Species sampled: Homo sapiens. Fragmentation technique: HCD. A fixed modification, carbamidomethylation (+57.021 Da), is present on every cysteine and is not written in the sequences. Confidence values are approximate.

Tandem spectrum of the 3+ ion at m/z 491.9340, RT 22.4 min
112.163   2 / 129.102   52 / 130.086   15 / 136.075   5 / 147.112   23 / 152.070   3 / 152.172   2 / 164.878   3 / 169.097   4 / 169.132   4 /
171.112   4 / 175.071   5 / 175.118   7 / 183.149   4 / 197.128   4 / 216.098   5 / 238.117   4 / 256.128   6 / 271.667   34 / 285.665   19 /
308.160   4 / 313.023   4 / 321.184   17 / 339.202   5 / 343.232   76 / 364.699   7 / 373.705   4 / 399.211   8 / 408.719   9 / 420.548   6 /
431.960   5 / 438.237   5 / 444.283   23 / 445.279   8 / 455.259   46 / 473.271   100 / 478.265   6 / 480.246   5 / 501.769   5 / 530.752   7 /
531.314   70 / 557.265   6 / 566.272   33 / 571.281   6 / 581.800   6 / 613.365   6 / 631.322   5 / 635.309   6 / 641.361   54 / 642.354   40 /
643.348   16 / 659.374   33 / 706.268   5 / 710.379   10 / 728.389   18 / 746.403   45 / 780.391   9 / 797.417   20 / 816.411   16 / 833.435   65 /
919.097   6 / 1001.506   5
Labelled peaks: y1 (147.112); y3 (343.232); y4 (444.283); y5 (531.314); y6 (659.374); y7 (746.403); y7++ (373.705); y8 (833.435); b5 (473.271); b6++ (285.665); b7 (641.361); b7++ (321.184); b8 (728.389); b8++ (364.699); y1-H2O (129.102); y1-NH3 (130.086); y6-NH3 (642.354); y8-NH3 (816.411); b5-H2O (455.259); b8-H2O (710.379); b9-H2O (797.417); b9-H2O++ (399.211); a5 (445.279); a7 (613.365); int(PA) (169.097); int(PV-CO) (169.132); int(VA) (171.112); int(SS) (175.071); int(PV) (197.128); int(SQ) (216.098); int(SPA-H2O) (238.117); int(SPA) (256.128)
Best match: KVASSPASSQSTPVK (99%)
Chemical formula: C62H108N18O23
Monoisotopic mass: 1472.7835 Da
Precursor error: -2.2 ppm
Intensity explained: 78%
Protein: MORC family CW-type zinc finger protein 1 (MORC1, Q86VD1)
Residues whose order the peaks leave open: K1-S5, P13-V14